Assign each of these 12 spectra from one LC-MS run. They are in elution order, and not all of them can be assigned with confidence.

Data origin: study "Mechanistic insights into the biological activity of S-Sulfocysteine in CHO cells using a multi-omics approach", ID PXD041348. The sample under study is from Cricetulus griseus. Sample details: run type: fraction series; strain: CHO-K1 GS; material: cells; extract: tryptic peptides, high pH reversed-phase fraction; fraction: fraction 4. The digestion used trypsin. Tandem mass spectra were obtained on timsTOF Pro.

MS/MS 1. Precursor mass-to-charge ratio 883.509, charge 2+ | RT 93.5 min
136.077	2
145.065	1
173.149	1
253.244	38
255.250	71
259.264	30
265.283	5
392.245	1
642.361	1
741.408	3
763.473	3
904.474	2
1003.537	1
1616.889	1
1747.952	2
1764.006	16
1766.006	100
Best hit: unidentified

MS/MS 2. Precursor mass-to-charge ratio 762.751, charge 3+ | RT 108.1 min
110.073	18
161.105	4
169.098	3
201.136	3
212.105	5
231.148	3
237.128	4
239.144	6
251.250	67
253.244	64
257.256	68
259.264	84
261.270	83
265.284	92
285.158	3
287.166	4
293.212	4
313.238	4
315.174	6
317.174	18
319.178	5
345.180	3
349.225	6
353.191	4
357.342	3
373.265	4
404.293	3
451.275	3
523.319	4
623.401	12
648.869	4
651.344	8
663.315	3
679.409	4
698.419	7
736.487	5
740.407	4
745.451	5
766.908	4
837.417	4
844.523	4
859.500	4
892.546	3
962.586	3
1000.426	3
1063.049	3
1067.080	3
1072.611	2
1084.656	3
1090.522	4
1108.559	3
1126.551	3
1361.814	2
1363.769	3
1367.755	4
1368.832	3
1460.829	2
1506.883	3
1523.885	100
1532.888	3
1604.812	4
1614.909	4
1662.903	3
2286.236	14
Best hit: (+304.21)-QSMWTSTISSHLATK(+304.21)
Chance of being right: 0.55
Runners-up: something else 0.45
Interpreted peaks: 110.073: imm. H; 623.401: y3; 651.344: b3; 736.487: y4; 837.417: b4; 1126.551: b7; 2286.236: precursor

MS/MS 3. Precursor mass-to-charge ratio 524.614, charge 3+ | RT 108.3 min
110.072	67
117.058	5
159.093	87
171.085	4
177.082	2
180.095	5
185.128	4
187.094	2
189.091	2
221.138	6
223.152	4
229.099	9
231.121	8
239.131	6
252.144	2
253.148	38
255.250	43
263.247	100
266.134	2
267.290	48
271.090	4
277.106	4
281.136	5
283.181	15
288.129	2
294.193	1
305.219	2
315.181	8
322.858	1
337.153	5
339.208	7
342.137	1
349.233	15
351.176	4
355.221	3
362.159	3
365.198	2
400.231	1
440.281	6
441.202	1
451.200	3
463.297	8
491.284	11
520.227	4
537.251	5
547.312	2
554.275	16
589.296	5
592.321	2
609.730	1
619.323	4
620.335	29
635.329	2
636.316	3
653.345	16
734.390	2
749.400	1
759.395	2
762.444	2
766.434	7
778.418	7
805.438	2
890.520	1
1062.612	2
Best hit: (+304.21)-WEWLVNQHR
Chance of being right: 0.65
Runners-up: something else 0.35
Interpreted peaks: 110.072: imm. H; 159.093: imm. W; 463.297: a1; 491.284: b1; 537.251: y4-17; 554.275: y4; 620.335: b2; 636.316: y5-17; 653.345: y5; 749.400: y6-17; 766.434: y6; 778.418: a3

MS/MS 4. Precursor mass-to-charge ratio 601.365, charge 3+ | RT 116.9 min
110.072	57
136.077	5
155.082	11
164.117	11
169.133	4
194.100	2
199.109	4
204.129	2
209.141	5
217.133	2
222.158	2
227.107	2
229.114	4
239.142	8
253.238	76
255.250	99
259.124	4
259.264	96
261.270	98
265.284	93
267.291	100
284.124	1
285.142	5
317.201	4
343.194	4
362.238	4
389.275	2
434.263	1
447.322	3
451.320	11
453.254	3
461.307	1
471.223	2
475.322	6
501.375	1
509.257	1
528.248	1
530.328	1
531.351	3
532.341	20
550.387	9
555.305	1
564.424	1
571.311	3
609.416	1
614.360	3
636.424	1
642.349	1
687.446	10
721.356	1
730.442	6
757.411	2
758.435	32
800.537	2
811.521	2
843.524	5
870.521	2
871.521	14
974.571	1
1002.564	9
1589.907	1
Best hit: no confident match

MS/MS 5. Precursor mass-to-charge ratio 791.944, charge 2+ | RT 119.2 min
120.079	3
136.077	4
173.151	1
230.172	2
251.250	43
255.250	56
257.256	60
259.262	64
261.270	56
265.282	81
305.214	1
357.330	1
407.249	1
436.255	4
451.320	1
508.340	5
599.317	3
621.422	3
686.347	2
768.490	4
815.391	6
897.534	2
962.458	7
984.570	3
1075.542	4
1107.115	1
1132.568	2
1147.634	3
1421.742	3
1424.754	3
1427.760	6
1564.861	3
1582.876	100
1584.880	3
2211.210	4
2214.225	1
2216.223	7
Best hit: (+304.21)-MYSEFLGK(+304.21)
Chance of being right: 0.90
Interpreted peaks: 120.079: imm. F; 136.077: imm. Y; 305.214: whole tag; 436.255: b1; 451.320: y1; 508.340: y2; 599.317: b2; 621.422: y3; 686.347: b3; 768.490: y4; 815.391: b4; 897.534: y5; 962.458: b5; 984.570: y6; 1075.542: b6; 1132.568: b7; 1147.634: y7; 1582.876: precursor

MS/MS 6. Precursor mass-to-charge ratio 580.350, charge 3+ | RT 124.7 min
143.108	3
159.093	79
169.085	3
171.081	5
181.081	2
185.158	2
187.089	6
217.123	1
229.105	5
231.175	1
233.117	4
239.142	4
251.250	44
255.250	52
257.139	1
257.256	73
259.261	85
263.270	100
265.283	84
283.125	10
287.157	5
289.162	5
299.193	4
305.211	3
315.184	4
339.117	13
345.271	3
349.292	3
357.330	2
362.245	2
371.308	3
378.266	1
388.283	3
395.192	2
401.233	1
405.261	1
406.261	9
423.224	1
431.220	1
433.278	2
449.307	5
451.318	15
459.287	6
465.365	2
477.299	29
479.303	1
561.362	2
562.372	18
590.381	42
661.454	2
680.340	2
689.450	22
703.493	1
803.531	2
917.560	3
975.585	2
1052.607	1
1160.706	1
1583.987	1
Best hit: (+304.21)-TALVLDGWQK(+304.21)
Chance of being right: 0.98
Interpreted peaks: 159.093: imm. W; 305.211: whole tag; 378.266: a1; 406.261: b1; 449.307: a2; 451.318: y1; 459.287: b2-18; 477.299: b2; 561.362: y2-18; 590.381: b3; 661.454: a4; 689.450: b4; 917.560: b6

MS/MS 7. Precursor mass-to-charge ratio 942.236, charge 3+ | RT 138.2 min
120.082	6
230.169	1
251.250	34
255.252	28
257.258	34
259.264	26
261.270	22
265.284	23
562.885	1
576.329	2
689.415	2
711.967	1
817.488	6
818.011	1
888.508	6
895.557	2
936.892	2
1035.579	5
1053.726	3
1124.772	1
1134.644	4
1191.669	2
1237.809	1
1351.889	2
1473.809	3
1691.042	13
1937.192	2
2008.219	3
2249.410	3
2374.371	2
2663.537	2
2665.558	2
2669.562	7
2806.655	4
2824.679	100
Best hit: (+304.21)-VGDLQAFVGPNAGGIAGLK(+304.21)K(+304.21)
Chance of being right: 0.99
Interpreted peaks: 120.082: imm. F; 562.885: y5^2; 576.329: b3; 689.415: b4; 711.967: y9^2; 888.508: b6; 895.557: y13^2; 1035.579: b7; 1053.726: y4; 1124.772: y5; 1134.644: b8; 1191.669: b9; 1351.889: y8; 1473.809: b12; 1691.042: y12; 1937.192: y14; 2008.219: y15; 2374.371: b19; 2824.679: precursor

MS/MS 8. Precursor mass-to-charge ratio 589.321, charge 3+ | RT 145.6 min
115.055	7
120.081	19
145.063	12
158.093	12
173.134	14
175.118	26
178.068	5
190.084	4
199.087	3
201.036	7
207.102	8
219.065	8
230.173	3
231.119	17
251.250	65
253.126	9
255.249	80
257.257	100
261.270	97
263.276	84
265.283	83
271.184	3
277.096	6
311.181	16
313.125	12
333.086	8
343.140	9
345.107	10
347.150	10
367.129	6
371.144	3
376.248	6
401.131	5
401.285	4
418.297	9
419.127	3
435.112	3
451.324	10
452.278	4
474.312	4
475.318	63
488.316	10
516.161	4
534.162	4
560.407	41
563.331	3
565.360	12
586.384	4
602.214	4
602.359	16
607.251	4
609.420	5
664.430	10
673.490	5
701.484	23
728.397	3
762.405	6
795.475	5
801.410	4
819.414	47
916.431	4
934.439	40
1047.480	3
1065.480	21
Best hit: (+304.21)-LGLIMDGC(+57.02)NSLLR
Chance of being right: 0.99
Interpreted peaks: 158.093: y1-17; 175.118: y1; 333.086: int DGC(+57.02); 401.285: y3; 418.297: b1; 475.318: b2; 488.316: y4; 560.407: a3; 602.359: y5; 673.490: a4; 701.484: b4; 819.414: y7; 916.431: y8-18; 934.439: y8; 1065.480: y9

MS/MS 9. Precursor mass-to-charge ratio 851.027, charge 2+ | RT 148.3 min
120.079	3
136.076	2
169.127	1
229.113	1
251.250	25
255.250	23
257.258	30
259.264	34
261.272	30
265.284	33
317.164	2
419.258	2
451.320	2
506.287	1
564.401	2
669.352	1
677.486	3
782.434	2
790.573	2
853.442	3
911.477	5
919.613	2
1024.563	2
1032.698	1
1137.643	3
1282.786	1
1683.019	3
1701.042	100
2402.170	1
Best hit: (+304.21)-NSYLEILLK(+304.21)
Chance of being right: 0.90
Interpreted peaks: 136.076: imm. Y; 419.258: b1; 451.320: y1; 506.287: b2; 564.401: y2; 669.352: b3; 677.486: y3; 782.434: b4; 790.573: y4; 911.477: b5; 919.613: y5; 1024.563: b6; 1032.698: y6; 1137.643: b7; 1282.786: y8; 1701.042: precursor

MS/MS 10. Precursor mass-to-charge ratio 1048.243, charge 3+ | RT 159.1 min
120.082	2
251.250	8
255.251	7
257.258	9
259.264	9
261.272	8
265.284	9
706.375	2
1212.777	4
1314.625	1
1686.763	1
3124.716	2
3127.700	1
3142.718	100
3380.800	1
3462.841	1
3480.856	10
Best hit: (+304.21)-TNFFGTQDVC(+57.02)TELLPLIK(+304.21)PQGR
Chance of being right: 0.60
Runners-up: something else 0.40
Interpreted peaks: 120.082: imm. F; 1212.777: y8; 1686.763: b12-18; 3142.718: precursor

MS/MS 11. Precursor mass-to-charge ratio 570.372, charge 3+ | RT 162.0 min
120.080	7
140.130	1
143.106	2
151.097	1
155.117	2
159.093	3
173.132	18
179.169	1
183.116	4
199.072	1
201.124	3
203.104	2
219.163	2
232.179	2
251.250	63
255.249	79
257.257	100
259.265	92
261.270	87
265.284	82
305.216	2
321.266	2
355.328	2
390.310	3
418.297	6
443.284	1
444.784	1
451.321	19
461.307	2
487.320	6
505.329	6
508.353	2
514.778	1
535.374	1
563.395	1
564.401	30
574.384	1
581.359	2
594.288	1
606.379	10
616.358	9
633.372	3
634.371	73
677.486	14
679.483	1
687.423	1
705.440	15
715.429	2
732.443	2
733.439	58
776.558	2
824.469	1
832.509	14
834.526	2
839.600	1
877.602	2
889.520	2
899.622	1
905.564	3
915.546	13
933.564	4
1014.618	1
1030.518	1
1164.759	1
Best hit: (+304.21)-LSEVVTVILK(+304.21)
Chance of being right: 0.99
Interpreted peaks: 305.216: whole tag; 418.297: b1; 451.321: y1; 487.320: b2-18; 505.329: b2; 564.401: y2; 606.379: a3; 616.358: b3-18; 634.371: b3; 677.486: y3; 705.440: a4; 715.429: b4-18; 733.439: b4; 776.558: y4; 832.509: b5; 877.602: y5; 915.546: b6-18; 1014.618: b7-18

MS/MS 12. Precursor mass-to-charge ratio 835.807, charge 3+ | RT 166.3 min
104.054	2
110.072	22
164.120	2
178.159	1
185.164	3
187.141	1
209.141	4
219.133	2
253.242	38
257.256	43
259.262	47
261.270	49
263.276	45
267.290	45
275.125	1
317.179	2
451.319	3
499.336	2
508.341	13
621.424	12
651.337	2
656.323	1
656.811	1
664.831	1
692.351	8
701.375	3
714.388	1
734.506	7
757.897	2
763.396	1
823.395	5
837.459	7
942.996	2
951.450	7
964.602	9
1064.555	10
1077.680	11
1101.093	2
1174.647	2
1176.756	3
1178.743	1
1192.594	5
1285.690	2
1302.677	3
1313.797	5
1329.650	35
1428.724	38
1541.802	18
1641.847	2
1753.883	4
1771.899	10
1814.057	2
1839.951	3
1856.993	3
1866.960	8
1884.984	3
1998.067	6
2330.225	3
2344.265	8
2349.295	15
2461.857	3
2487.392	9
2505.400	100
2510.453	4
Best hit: (+304.21)-GTNDMQLQHVIETLIGK(+304.21)
Chance of being right: 0.99
Interpreted peaks: 104.054: imm. M; 110.072: imm. H; 451.319: y1; 508.341: y2; 621.424: y3; 656.323: b9-18^2; 656.811: b9-17^2; 692.351: b4; 734.506: y4; 823.395: b5; 942.996: b14^2; 951.450: b6; 964.602: y6; 1077.680: y7; 1176.756: y8; 1192.594: b8; 1313.797: y9; 1329.650: b9; 1428.724: b10; 1541.802: b11; 1753.883: b13-18; 1771.899: b13; 1814.057: y13; 1856.993: a14; 1866.960: b14-18; 1884.984: b14; 1998.067: b15; 2505.400: precursor